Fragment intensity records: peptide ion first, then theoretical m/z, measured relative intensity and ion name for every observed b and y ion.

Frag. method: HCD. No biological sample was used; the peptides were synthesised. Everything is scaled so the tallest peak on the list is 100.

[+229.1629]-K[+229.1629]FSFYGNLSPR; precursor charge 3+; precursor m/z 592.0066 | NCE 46
175.119 [100] "y1", 272.172 [61] "y2", 294.218 [31] "b1++", 359.204 [18] "y3", 367.752 [31] "b2++", 411.268 [66] "b3++", 472.288 [16] "y4", 484.802 [62] "b4++",
566.334 [39] "b5++", 586.331 [17] "y5", 587.428 [17] "b1", 594.845 [69] "b6++", 643.352 [51] "y6", 651.866 [64] "b7++", 806.416 [26] "y7", 821.529 [9] "b3",
953.484 [18] "y8", 1040.516 [17] "y9", 1187.584 [30] "y10", 1302.725 [6] "b7"

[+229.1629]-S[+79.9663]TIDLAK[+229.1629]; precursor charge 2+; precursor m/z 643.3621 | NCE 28
376.276 [50] "y1", 397.169 [50] "b1", 447.313 [36] "y2", 498.216 [4] "b2", 560.397 [100] "y3", 611.300 [12] "b3", 675.424 [34] "y4", 726.327 [36] "b4",
788.508 [14] "y5", 839.411 [8] "b5", 889.556 [24] "y6", 910.448 [7] "b6"

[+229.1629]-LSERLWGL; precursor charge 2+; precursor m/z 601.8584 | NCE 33
132.102 [100] "y1", 358.219 [100] "b4++", 507.800 [50] "b6++", 536.311 [50] "b7++", 860.462 [50] "y7"

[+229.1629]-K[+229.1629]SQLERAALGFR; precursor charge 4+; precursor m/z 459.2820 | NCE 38
175.119 [100] "y1", 246.650 [3] "y4++", 294.218 [24] "b1++", 322.187 [5] "y2", 337.734 [12] "b2++", 379.209 [63] "y3", 395.738 [28] "y7++", 400.920 [26] "b6+++",
401.763 [77] "b3++", 424.599 [3] "b7+++", 448.278 [19] "b8+++", 458.305 [54] "b4++", 460.259 [7] "y8++", 485.973 [3] "b9+++", 492.293 [48] "y4", 504.980 [58] "b10+++",
516.801 [8] "y9++", 522.826 [50] "b5++", 554.003 [37] "b11+++", 563.330 [46] "y5", 587.428 [7] "b1", 600.877 [5] "b6++", 624.346 [24] "y11++", 634.367 [53] "y6",
636.395 [6] "b7++", 671.914 [6] "b8++", 756.967 [9] "b10++"

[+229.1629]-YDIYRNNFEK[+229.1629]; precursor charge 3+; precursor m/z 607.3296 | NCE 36
326.697 [1] "y3++", 376.276 [56] "y1", 393.234 [11] "b1", 470.758 [23] "b5++", 505.318 [43] "y2", 508.260 [93] "b2", 518.790 [4] "y6++", 527.780 [7] "b6++",
584.801 [7] "b7++", 600.322 [10] "y7++", 621.345 [53] "b3", 652.387 [28] "y3", 656.864 [100] "y8++", 658.335 [3] "b8++", 714.378 [23] "y9++", 722.857 [17] "b9++",
766.430 [19] "y4", 784.408 [29] "b4", 880.473 [26] "y5", 940.509 [4] "b5", 1054.552 [3] "b6", 1315.663 [2] "b8"

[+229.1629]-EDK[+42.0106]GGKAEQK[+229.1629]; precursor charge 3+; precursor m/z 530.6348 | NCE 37
322.676 [1] "b3++", 359.213 [3] "b1", 376.276 [40] "y1", 416.758 [2] "y5++", 474.240 [8] "b2", 479.264 [10] "b7++", 504.334 [100] "y2", 543.785 [5] "b8++",
558.832 [4] "y8++", 616.346 [4] "y9++", 633.377 [14] "y3", 644.345 [5] "b3", 701.367 [8] "b4", 704.414 [14] "y4", 758.388 [15] "b5", 886.483 [4] "b6"

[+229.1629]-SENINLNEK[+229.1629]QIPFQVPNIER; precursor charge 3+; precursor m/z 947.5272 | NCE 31
175.119 [38] "y1", 446.245 [12] "b2", 628.341 [38] "y5", 750.925 [25] "b9++", 814.954 [50] "b10++", 849.499 [12] "y12++", 871.496 [75] "b11++", 1099.589 [100] "y9",
1212.674 [12] "y10"

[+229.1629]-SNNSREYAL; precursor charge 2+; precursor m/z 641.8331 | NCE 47
132.102 [40] "y1", 203.139 [29] "y2", 317.202 [50] "b1", 394.714 [35] "b5++", 431.245 [71] "b2", 459.236 [18] "b6++", 540.767 [6] "b7++", 545.288 [100] "b3",
576.286 [5] "b8++", 632.320 [54] "b4", 651.346 [9] "y5", 738.378 [10] "y6", 852.421 [6] "y7", 966.464 [12] "y8"

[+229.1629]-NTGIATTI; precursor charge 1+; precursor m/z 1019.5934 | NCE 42
132.102 [1] "y1", 233.150 [3] "y2", 344.213 [52] "b1", 445.261 [36] "b2", 502.282 [100] "b3", 615.366 [32] "b4", 686.403 [13] "b5", 787.451 [3] "b6"

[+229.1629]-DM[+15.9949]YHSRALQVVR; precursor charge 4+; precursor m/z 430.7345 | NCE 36
175.119 [40] "y1", 274.187 [22] "y2", 345.197 [60] "b1", 345.834 [5] "b6+++", 355.881 [25] "y9+++", 369.513 [1] "b7+++", 373.256 [31] "y3", 396.681 [2] "b4++",
407.208 [1] "b8+++", 410.235 [13] "y10+++", 421.272 [9] "y7++", 449.894 [3] "b9+++", 464.788 [100] "y8++", 492.233 [16] "b2", 501.314 [13] "y4", 518.248 [2] "b6++",
533.317 [52] "y9++", 553.766 [2] "b7++", 610.308 [3] "b8++", 614.398 [3] "y5", 614.849 [6] "y10++", 655.296 [4] "b3", 674.337 [3] "b9++", 685.436 [5] "y6"

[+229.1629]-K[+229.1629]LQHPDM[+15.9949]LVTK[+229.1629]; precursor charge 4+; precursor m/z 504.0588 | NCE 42
294.218 [5] "b1++", 322.548 [6] "b4+++", 350.760 [11] "b2++", 376.276 [37] "y1", 393.241 [91] "b6+++", 414.789 [72] "b3++", 442.253 [17] "b7+++", 477.323 [100] "y2",
483.318 [85] "b4++", 531.845 [1] "b5++", 576.392 [35] "y3", 587.428 [5] "b1", 589.358 [40] "b6++", 662.876 [6] "b7++", 689.476 [9] "y4", 700.512 [4] "b2",
828.571 [11] "b3", 836.511 [1] "y5", 965.630 [3] "b4"

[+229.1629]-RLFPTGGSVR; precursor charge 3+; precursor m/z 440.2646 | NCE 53
175.119 [91] "y1", 181.113 [1] "y3++", 193.639 [100] "b1++", 250.181 [7] "b2++", 274.187 [10] "y2", 323.716 [13] "b3++", 361.219 [5] "y3", 372.242 [6] "b4++",
386.271 [22] "b1", 418.241 [6] "y4", 422.766 [5] "b5++", 451.276 [7] "b6++", 475.262 [24] "y5", 479.787 [3] "b7++", 499.355 [4] "b2", 576.310 [17] "y6",
646.424 [2] "b3", 673.363 [7] "y7", 820.431 [1] "y8", 933.515 [1] "y9"